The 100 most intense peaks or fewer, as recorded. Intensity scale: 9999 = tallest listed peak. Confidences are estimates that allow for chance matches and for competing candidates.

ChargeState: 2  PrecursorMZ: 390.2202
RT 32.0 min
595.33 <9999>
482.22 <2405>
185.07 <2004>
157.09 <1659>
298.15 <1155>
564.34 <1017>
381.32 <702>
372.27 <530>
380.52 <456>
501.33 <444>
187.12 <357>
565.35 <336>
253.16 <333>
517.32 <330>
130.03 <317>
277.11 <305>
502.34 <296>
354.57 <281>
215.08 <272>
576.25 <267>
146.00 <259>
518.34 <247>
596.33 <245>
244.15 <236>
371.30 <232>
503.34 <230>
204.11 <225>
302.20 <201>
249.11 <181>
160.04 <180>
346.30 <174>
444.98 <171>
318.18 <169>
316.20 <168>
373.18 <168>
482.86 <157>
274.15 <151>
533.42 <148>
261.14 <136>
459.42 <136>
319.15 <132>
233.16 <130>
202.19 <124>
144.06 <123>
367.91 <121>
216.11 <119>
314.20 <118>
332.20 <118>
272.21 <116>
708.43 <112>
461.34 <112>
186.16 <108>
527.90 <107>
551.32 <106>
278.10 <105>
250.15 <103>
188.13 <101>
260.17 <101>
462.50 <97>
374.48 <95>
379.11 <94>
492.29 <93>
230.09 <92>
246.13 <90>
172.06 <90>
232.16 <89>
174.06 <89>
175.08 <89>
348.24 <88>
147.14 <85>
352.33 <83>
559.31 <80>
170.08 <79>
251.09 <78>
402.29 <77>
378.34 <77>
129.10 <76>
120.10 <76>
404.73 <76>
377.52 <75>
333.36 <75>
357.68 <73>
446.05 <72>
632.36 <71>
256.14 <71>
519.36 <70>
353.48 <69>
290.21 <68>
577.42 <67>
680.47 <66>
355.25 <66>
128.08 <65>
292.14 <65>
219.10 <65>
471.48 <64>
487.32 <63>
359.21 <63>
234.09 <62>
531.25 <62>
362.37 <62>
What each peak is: 130.03 = y1-NH3, 157.09 = a2, 185.07 = b2, 187.12 = y2-NH3, 204.11 = y2, 298.15 = b3, 381.32 = prec-H2O 2+, 482.22 = y4, 576.25 = b5, 577.42 = b5 M+1, 595.33 = y5, 596.33 = y5 M+1
Leading candidate: ALIYDGK
Estimated confidence: 0.75
Other candidates: anything else - 0.25
Neutral mass: 778.426 Da

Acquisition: The digestion used trypsin. Mass spectrometer LTQ Orbitrap Velos, fragmentation CID. Fragment masses are of low resolution, good to about 0.5 m/z.